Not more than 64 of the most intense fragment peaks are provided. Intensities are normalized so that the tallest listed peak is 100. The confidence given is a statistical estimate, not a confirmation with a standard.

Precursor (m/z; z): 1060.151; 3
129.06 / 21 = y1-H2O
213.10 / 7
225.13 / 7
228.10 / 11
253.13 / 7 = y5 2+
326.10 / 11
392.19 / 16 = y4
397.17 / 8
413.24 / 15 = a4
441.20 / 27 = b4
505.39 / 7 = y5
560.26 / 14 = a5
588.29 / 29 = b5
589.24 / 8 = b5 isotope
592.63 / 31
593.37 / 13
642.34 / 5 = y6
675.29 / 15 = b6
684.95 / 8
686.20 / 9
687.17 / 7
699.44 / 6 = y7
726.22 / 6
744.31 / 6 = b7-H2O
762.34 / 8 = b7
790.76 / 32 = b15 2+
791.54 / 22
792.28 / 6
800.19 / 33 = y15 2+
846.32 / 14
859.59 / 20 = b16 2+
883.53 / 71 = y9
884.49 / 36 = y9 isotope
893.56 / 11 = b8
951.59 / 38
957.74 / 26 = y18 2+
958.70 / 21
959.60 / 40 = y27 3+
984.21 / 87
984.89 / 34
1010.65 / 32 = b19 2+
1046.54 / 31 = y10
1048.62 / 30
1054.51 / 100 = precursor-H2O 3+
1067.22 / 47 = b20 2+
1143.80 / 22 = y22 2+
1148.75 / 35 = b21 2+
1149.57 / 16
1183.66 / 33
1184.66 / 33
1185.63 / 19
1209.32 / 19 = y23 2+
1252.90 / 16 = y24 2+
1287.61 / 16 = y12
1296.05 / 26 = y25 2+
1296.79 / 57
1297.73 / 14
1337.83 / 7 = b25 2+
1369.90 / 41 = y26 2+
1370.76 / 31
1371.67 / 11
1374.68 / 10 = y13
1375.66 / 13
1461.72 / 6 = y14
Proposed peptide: TSDHFSSMGSIDSLDHSSQLYPSGHLSSAK - 0.99
Modifications: none | Elemental formula: C134H204N38O50S | Share of listed intensity explained: 59% | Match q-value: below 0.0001 | Protein: Protein Shroom2 (Shroom2, A2ALU4) | Neutral mass: 3177.431 Da

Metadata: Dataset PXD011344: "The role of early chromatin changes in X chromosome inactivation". Sample origin: Mus musculus. Recorded for this sample: strain: TX1072 female embryonic stem cell line or derived clone; material: embryonic stem cell nuclear extract; extract: anti-FLAG immunoprecipitation, on-bead digest. Proteins were proteolysed with trypsin. Which instrument and fragmentation? Orbitrap Fusion and HCD. MS2 resolution: low (0.5 m/z tolerance).